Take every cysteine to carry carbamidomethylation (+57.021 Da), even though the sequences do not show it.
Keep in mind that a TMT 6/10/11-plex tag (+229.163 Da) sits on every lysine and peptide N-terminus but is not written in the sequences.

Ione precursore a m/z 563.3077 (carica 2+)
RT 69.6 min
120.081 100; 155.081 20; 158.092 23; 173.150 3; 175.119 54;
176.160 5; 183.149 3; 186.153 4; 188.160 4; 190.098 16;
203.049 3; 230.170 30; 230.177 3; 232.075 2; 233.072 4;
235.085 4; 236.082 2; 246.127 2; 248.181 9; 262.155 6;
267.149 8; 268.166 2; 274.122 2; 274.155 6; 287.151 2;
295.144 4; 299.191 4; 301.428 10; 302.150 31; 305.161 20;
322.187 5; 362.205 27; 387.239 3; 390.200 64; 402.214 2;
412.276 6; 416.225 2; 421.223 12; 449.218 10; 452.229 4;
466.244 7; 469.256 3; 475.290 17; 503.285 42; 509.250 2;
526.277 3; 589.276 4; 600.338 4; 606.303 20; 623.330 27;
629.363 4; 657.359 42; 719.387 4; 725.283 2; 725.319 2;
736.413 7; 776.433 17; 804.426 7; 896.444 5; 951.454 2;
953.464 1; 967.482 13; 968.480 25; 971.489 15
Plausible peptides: {"CLPGFFR": "firm"}
Mods: only the fixed ones | Chemical formula: C50[13C]4H81N12[15N]O11S | Monoisotopic mass: 1124.6004 Da | Intensity explained: 76% | Cleavages seen: 6 of 6 | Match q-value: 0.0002 | Taxon: Mus musculus | Measured neutral mass: 1124.601 Da
Peaks accounted for: 175.119 [y1] | 322.187 [y2] | 469.256 [y3] | 526.277 [y4] | 623.330 [y5] | 736.413 [y6] | 390.200 [b1] | 503.285 [b2] | 600.338 [b3] | 657.359 [b4] | 804.426 [b5] | 158.092 [y1-NH3] | 305.161 [y2-NH3] | 452.229 [y3-NH3] | 509.250 [y4-NH3] | 606.303 [y5-NH3] | 719.387 [y6-NH3] | 362.205 [a1] | 475.290 [a2] | 629.363 [a4] | 776.433 [a5] | 155.081 [PG internal] | 267.149 [FF-CO internal] | 268.166 [LPG internal] | 295.144 [FF internal] | 302.150 [PGF internal] | 449.218 [PGFF internal] | 120.081 [imm. F] | 230.170 [tag ion]

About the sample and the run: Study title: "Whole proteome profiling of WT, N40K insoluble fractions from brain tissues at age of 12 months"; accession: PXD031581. The sample analysed here came from Mus musculus. Recorded for this sample: run type: fraction series; material: hippocampus; time: 12 months of age; extract: RIPA-insoluble fraction (8 M urea, 2% SDS); tmt mix: wild type and N40K transgenic; fraction: 30. Protein digestion was performed with trypsin. MS/MS on Q Exactive HF, fragmentation by HCD.